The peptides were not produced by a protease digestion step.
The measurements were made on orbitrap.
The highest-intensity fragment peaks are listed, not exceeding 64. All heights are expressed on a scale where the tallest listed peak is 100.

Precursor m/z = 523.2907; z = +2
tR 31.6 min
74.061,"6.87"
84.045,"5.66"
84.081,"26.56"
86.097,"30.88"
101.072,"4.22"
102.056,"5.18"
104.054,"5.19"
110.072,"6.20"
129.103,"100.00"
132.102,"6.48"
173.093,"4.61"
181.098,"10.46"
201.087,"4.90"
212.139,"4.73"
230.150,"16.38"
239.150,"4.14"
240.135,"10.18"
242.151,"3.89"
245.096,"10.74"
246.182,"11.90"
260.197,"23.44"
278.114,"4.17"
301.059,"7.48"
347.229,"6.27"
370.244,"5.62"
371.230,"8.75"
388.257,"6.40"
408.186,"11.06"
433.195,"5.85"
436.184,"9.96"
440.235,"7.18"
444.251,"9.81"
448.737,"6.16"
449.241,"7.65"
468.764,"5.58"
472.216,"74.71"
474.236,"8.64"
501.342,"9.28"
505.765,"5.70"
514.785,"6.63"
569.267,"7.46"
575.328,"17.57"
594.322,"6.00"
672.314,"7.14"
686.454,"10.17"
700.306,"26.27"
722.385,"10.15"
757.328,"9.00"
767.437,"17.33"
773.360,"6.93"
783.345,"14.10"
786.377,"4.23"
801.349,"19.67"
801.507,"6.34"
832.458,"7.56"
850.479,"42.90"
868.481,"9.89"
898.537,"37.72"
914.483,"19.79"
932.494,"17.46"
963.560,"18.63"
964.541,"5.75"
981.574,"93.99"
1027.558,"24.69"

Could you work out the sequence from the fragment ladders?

For precursor m/z 523.2907 and charge 2+: neutral mass 1044.567 Da.

y ions: C-terminus first, starting mass water plus a proton (19.018):
y1 132.102: +113.084 = L/I
y2 260.197: +128.095 = K
y3 388.257: +128.060 = Q
y4 501.342: +113.085 = L/I
y6 686.454: +185.112 = perhaps G + K (order unknown)
y8 898.537: +212.083 = perhaps D + P (order unknown)
Interval from the last y ion to the full peptide (MH+): 147.04 = M(+15.99)

b ions read from the N-terminal end; the starting point is a proton (1.007):
b2 245.096: +244.089 = perhaps D + E, or M(+15.99) + P (order unknown)
b? 786.377: +541.281 = a stretch that the mass alone does not identify
b? 914.483: +128.106 = K
Subtract the last b ion from the whole peptide (MH+, less water): 113.08 = L/I

Joining the ladders at b 245.096 and y 898.537: 97.05 = P
Joining the ladders at b 245.096 and y 686.454: 115.03 = D

So far the sequence reads M[+15.9949]PD{185.112}LQKL, with masses in place of the unread parts. I and L are not distinguished.

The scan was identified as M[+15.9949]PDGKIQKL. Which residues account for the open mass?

Gap 185.112 -> GK (185.116)
The whole peptide comes to 1044.564 Da, against 1044.567 measured.

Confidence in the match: secure
Identified fragments:
mz,ion
132.102,y1
260.197,y2
388.257,y3
501.342,y4
686.454,y6
898.537,y8
245.096,b2
786.377,b7
914.483,b8
370.244,y3-H2O
371.230,y3-NH3
181.098,b2-CH4SO
594.322,b6-CH4SO
722.385,b7-CH4SO
850.479,b8-CH4SO
448.737,b8-H2O++
514.785,p-NH3++
84.045,imm Q-NH3
84.081,imm K-NH3
86.097,imm L/I
101.072,imm Q
104.054,imm M
Further peaks fit a co-eluting peptide: READPMTKV, 2+, precursor 523.77. Ions: y2 246.182, y3 347.229, b4 472.216, b5 569.267, y5 575.328, b6 700.306